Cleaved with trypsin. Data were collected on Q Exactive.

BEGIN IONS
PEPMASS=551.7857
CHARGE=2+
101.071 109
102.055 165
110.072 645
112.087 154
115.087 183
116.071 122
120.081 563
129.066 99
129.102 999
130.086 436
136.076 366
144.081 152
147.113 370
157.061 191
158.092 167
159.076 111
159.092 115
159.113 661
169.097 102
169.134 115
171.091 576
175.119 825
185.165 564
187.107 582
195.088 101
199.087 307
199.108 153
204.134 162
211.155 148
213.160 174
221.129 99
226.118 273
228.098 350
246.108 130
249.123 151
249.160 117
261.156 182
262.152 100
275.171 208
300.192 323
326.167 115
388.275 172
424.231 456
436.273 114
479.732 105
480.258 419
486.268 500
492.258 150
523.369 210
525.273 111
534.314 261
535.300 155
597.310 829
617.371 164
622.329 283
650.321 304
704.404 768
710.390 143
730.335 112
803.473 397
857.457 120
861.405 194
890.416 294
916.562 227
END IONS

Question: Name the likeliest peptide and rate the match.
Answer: SSAFLPTHSR
Est. probability: 99%

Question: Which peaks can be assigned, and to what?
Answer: 175.12 = y1, 262.15 = y2, 597.31 = y5, 710.39 = y6, 857.46 = y7, 246.11 = b3, 158.09 = y1-NH3, 157.06 = b2-H2O, 228.10 = b3-H2O, 110.07 = immonium H, 112.09 = immonium R-NH3, 120.08 = immonium F